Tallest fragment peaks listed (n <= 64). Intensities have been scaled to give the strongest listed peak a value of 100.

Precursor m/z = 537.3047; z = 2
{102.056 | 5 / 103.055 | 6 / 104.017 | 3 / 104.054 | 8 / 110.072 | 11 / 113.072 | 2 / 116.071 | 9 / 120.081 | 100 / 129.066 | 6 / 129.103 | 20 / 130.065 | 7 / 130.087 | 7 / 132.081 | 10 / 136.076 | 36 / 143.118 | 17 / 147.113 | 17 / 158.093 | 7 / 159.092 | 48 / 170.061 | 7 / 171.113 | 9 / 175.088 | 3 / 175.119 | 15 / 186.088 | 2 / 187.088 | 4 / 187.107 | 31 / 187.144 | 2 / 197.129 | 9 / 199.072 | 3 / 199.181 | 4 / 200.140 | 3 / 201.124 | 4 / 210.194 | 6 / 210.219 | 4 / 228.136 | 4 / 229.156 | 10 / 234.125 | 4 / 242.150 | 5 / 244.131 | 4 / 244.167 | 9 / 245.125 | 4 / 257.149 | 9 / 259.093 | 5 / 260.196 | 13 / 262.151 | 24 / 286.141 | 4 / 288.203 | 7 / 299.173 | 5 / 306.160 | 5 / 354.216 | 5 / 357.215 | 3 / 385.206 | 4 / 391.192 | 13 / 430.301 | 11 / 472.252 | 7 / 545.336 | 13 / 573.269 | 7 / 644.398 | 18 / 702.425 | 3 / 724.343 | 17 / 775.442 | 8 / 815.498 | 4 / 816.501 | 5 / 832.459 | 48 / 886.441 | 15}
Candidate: AGLGMVDGILK (prob. 99%)
Modifications: none; Chemical formula: C47H84N12O14S; Monoisotopic mass: 1072.5951 Da; Mass error: -0.2 ppm; Matched intensity: 27%; Bonds covered: 8 of 10; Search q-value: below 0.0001; Protein match: Uracil phosphoribosyltransferase (upp, P39149); Observed mass: 1072.595 Da; Stretches of unproven order: A1-G2, G8-I9
Fragment annotation: 147.113 y1, 260.196 y2, 430.301 y4, 545.336 y5, 644.398 y6, 775.442 y7, 832.459 y8, 129.066 b2, 242.150 b3, 299.173 b4, 129.103 y1-H2O, 130.087 y1-NH3, 228.136 int GLG, 286.141 int DGI, 385.206 int VDGI, 104.054 M immonium

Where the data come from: Sample from Bacillus subtilis subsp. subtilis str. 168. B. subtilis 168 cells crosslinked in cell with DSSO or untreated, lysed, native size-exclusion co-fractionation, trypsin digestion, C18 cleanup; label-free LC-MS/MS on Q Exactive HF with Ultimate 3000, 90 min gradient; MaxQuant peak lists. Sample details: strain: 168. Proteolytic enzyme: trypsin.